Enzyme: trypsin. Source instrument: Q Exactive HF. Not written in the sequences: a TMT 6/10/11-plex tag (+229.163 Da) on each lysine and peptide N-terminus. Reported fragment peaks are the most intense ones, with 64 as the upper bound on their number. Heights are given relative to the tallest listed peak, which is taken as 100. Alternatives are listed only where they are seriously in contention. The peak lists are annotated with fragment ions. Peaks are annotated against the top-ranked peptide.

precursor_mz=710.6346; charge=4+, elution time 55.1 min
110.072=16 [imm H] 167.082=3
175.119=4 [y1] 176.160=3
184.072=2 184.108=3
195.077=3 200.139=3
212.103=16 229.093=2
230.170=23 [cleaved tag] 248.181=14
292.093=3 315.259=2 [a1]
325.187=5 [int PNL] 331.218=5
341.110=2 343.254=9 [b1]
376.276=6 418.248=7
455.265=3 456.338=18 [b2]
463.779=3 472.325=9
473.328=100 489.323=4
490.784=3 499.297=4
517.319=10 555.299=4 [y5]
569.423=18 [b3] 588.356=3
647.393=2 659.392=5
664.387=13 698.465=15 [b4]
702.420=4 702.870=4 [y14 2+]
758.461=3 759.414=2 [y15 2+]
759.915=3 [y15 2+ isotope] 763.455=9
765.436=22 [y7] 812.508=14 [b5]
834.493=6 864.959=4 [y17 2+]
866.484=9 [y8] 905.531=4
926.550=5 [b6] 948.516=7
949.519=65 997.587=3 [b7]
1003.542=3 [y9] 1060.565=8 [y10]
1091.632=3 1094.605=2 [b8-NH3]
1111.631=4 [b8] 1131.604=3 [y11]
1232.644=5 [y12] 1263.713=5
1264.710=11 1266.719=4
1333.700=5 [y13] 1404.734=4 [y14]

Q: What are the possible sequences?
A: LLLENNANPNLATTAGHTPLHTAAR (99%)
Looks chimeric with: TSVFVADPK, 2+, precursor 711.42. Ions: y1 (376.28) | b2 (418.25) | y2 (473.33) | b3 (517.32) | y3 (588.36) | y4 (659.39) | b4 (664.39) | y5 (758.46) | b5 (763.46) | b6 (834.49) | y6 (905.53) | b7 (949.52) | y8 (1091.63)